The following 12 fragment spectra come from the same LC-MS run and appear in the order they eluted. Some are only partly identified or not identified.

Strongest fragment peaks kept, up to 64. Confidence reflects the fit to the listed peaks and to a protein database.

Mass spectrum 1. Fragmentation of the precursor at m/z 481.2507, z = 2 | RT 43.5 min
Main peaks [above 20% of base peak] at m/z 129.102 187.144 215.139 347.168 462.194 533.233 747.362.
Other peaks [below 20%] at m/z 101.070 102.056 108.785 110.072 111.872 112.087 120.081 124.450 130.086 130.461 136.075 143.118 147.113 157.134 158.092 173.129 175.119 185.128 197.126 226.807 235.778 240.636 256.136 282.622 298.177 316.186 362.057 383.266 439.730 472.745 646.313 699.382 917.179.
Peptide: TLTLAN(deam)GDR
How sure: near certain, 99%
Theoretical neutral mass: 960.4876 Da; Intensity explained: 71%
What each peak is:
112.087,imm(R-NH3)
157.134,int. LA-CO
158.092,y1-NH3
175.119,y1
185.128,int. LA
187.144,a2
197.126,b2-H2O
215.139,b2
298.177,b3-H2O
316.186,b3
347.168,y3
462.194,y4
533.233,y5
646.313,y6
747.362,y7

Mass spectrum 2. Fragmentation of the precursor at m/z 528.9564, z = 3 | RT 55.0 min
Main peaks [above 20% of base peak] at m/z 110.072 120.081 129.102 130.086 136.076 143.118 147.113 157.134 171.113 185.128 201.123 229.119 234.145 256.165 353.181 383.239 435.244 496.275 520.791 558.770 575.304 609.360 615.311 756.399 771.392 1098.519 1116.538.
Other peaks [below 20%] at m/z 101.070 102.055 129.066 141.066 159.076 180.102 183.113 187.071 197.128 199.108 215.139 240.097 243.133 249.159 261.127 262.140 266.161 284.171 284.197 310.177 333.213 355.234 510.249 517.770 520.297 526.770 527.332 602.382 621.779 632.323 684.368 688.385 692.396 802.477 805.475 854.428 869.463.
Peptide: VALALPTM(ox)SSVDVHK as its M+1 isotope
How sure: near certain, 98%
Theoretical neutral mass: 1582.8389 Da; Intensity explained: 45%
What each peak is:
110.072,imm(H)
129.102,y1-H2O
130.086,y1-NH3
143.118,a2
147.113,y1
171.113,b2
256.165,int. ALA
266.161,y2-H2O
284.171,y2
284.197,b3
355.234,b4
383.239,y3
510.249,y9++
526.770,y10-CH4SO++
558.770,y10++
615.311,y11++
684.368,y6
771.392,y7
1098.519,y10-H2O
1116.538,y10

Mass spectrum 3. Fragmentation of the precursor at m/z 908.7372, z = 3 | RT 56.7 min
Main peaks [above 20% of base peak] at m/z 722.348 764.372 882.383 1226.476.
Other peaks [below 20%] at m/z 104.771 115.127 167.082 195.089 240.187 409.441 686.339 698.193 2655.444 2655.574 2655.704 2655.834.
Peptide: HGSPGGSLASTGGSSSGINTEC(cam)PTDSFR as its M+1 isotope
How sure: toss-up, 55%
What each peak is:
195.089,b2
722.348,y6
764.372,b9
882.383,y7

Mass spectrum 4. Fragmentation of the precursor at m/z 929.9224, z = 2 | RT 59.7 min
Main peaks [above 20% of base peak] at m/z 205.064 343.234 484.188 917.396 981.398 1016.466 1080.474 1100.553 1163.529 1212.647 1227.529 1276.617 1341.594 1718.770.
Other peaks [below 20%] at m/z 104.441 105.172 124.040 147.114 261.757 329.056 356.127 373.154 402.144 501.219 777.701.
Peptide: GM(ox)QSVLFVDDMNM(diox)PVK
How sure: long shot, 20%
Next best: GM(ox)QSVLFVDDM(diox)NMPVK, long shot, 20%
The peaks do not settle the modification site.
What each peak is (best match):
147.114,y1
205.064,b2
343.234,y3
402.144,b4-H2O
501.219,b5-H2O
981.398,y8
1080.474,y9
1227.529,y10

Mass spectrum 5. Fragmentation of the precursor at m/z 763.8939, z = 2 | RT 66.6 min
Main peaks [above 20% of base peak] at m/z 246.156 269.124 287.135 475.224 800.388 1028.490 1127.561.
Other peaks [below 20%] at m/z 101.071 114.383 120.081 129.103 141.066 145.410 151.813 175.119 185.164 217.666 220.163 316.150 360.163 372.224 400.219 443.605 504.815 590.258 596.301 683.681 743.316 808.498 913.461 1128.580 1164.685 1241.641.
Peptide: GTQIVDLPLN(deam)GGDAR
How sure: near certain, 99%
Theoretical neutral mass: 1525.7736 Da; Intensity explained: 80%
What each peak is:
101.071,imm(Q)
141.066,b2-H2O
175.119,y1
246.156,y2
269.124,b3-H2O
287.135,b3
372.224,a4
400.219,b4
475.224,y5
590.258,y6
596.301,b6-H2O
800.388,y8
913.461,y9
1028.490,y10
1127.561,y11

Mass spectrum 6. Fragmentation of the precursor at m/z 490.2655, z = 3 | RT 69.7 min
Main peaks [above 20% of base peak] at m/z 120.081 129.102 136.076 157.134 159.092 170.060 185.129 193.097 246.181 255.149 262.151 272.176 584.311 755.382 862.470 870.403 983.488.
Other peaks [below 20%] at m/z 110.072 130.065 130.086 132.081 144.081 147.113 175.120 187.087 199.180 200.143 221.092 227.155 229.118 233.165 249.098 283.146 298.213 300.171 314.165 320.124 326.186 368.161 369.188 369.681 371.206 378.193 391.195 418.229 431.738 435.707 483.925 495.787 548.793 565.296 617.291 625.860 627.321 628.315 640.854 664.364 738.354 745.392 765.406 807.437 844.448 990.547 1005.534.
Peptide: WLAILDQHVESR as its M+2 isotope
How sure: near certain, 99%
Theoretical neutral mass: 1465.7678 Da; Intensity explained: 45%
What each peak is:
110.072,imm(H)
157.134,int. LA-CO
159.092,imm(W)
175.120,y1
185.129,int. LA
229.118,int. LD
262.151,y2
272.176,a2
298.213,int. LAI
300.171,b2
314.165,y5++
369.188,y6-H2O++
369.681,y6-NH3++
371.206,b3
378.193,y6++
391.195,y3
435.707,y7++
483.925,p-NH3+++
548.793,y9++
584.311,y10++
627.321,y5
640.854,y11++
738.354,y6-NH3
755.382,y6
870.403,y7
983.488,y8

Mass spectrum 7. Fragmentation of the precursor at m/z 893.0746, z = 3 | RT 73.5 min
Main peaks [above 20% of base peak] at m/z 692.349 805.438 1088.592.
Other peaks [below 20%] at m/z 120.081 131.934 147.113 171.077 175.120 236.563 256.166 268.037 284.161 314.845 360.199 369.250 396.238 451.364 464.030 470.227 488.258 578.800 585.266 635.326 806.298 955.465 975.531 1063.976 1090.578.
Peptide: GEP(ox)GLDGFQGEEGDGGAP(ox)GLIGFQGQR
How sure: long shot, 35%
What each peak is:
120.081,imm(F)
171.077,int. P(ox)G
175.120,y1
284.161,int. P(ox)GL
360.199,y3
470.227,b5
488.258,y4
635.326,y5
692.349,y6
805.438,y7
975.531,y9
1088.592,y10

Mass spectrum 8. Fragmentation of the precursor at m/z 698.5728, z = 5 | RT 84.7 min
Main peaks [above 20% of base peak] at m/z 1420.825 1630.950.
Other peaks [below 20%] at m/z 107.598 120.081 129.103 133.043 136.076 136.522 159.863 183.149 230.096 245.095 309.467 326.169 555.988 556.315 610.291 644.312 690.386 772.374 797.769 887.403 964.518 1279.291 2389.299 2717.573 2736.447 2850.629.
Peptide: KNQC(cam)LQDPLPM(ox)ELIC(cam)PLPVIHFKPVENLK as its M+2 isotope
How sure: toss-up, 50%
Next best: KNQC(cam)LQDP(ox)LPMELIC(cam)PLPVIHFKPVENLK as its M+2 isotope, long shot, 5%; KNQC(cam)LQDPLP(ox)MELIC(cam)PLPVIHFKPVENLK as its M+2 isotope, long shot, 5%
The peaks do not settle the modification site.
What each peak is (best match):
120.081,imm(F)
129.103,y1-H2O
133.043,imm(C(cam))
245.095,int. PM(ox)
326.169,int. DPL
556.315,y9++
644.312,b5
772.374,b6
887.403,b7
1420.825,y12
1630.950,y14

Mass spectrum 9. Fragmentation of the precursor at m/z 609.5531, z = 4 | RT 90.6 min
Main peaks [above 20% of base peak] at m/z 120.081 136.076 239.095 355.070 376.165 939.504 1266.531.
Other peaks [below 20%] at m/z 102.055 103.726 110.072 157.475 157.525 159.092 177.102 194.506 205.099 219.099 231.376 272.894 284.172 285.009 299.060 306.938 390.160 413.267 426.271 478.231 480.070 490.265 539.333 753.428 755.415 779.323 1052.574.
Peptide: HHQN(deam)GGFVGFDSVIWDVVGVHK
How sure: very likely, 85%
Theoretical neutral mass: 2434.1818 Da; Intensity explained: 39%
What each peak is:
110.072,imm(H)
120.081,imm(F)
159.092,imm(W)
284.172,y2
390.160,b7++
539.333,y5
753.428,y7
779.323,b7
939.504,y8
1052.574,y9
1266.531,b12-H2O

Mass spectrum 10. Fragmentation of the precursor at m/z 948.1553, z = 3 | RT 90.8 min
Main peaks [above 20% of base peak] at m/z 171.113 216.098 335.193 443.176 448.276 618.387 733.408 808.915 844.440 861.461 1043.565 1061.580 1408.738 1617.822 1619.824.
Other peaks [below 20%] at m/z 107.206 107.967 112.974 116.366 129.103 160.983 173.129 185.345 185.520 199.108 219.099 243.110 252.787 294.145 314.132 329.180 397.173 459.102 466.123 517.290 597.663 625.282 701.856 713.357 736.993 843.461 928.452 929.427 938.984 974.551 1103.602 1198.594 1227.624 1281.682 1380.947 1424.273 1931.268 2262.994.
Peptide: SQIGEWNIQGLPTDELSIQN(deam)GIISTK
How sure: very likely, 90%
Theoretical neutral mass: 2841.4396 Da; Intensity explained: 57%
What each peak is:
129.103,y1-H2O
171.113,int. IG
199.108,int. PT
216.098,b2
314.132,int. PTD
329.180,b3
335.193,y3
443.176,int. PTDE
448.276,y4
618.387,y6
733.408,y7
808.915,y15++
843.461,y8-H2O
844.440,y8-NH3
861.461,y8
928.452,b8
974.551,y9
1043.565,y10-H2O
1061.580,y10

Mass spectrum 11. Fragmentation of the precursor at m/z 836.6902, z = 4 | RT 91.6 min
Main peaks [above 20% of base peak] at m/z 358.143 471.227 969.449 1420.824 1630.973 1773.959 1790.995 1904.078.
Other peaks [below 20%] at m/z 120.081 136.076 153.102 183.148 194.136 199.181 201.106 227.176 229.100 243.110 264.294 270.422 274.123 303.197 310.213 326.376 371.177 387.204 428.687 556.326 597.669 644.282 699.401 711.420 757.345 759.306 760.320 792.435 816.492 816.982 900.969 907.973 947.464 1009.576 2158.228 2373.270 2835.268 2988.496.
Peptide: NQC(cam)LQDPLPMELIC(cam)PLPVIHFKPVENLK as its M+1 isotope
How sure: very likely, 90%
Theoretical neutral mass: 3341.7338 Da; Intensity explained: 78%
What each peak is:
120.081,imm(F)
199.181,int. LI-CO
201.106,int. PM-CO
227.176,int. LI
229.100,int. PM
243.110,b2
274.123,int. C(cam)L
310.213,int. LPV
358.143,int. PME
371.177,int. IC(cam)P
387.204,int. LIC(cam)
471.227,int. LPME
597.669,y15+++
644.282,b5
699.401,y6
759.306,b6
969.449,b8
1420.824,y12
1630.973,y14
1773.959,y15-NH3
1790.995,y15
1904.078,y16

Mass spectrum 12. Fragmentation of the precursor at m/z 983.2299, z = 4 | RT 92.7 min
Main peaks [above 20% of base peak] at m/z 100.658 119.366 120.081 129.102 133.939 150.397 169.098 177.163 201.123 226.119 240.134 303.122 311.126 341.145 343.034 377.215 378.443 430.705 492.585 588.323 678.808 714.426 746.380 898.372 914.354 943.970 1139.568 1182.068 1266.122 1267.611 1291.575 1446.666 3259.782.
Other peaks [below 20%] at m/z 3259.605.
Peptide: ISGFPLVQDTPENPASGGQFPQSKPTLYDYFWDVK as its M+1 isotope
How sure: toss-up, 40%
Next best: ISGFPLVQDTPEN(deam)PASGGQFPQSKPTLYDYFWDVK, long shot, 15%
Deamidation and a 13C precursor both add about 1 Da.
What each peak is (best match):
120.081,imm(F)
129.102,y1-H2O
201.123,b2
240.134,b3-H2O
341.145,int. PEN
714.426,b7
943.970,y15++
1182.068,y20++
1266.122,y22++
1267.611,b12-NH3
1446.666,y11

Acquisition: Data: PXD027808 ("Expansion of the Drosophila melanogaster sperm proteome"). Sample: Drosophila melanogaster. Sample conditions: strain: w1118; material: sperm from seminal vesicles; time: 7 days old; medium: cornmeal medium. Protein digestion was performed with trypsin. Measurements were performed with Q Exactive as the instrument.